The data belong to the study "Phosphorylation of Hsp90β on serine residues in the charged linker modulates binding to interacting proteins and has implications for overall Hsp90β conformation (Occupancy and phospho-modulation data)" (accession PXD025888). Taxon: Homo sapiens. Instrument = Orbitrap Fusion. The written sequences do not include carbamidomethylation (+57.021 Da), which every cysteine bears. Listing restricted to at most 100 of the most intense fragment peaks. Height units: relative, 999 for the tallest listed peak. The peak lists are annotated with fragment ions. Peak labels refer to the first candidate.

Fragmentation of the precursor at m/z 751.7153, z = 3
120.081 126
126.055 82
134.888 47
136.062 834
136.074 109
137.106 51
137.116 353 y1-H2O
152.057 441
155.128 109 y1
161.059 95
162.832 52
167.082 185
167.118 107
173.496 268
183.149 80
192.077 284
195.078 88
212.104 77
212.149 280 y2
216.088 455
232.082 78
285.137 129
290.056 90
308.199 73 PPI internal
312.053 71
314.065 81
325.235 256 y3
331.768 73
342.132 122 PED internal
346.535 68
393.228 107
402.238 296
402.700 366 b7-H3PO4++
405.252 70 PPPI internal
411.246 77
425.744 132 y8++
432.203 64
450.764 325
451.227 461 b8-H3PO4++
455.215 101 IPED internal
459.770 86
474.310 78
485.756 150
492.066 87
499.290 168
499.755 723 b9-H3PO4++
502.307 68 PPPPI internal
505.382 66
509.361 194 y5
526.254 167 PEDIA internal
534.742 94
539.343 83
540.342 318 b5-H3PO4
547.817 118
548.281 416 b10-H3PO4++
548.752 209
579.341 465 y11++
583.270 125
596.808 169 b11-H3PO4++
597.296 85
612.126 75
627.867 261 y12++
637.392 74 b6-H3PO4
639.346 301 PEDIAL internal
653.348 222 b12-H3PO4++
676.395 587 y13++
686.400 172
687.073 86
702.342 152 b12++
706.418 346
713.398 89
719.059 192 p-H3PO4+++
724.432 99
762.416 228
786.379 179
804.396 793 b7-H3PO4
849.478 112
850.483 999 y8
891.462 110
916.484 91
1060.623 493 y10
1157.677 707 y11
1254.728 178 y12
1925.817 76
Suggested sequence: K(+8.01)GPR(+10.01)T(+79.97)PS(+79.97)PPPPIPEDIALGK(+8.01) (prob. 0.99)
Mods: a heavy SILAC label on K1, a heavy SILAC label on R4, phosphorylation on T5, phosphorylation on S7 and a heavy SILAC label on K20
Chemical formula: C76[13C]18H157N17[15N]8O33P2
Bonds covered: 9 of 19
Protein: Zinc finger CCCH domain-containing protein 13 (ZC3H13, Q5T200)
Position in protein: 259-278
Species: Homo sapiens
Order not shown by the fragments: K1-S7, P11-I12, P13-D15, I16-A17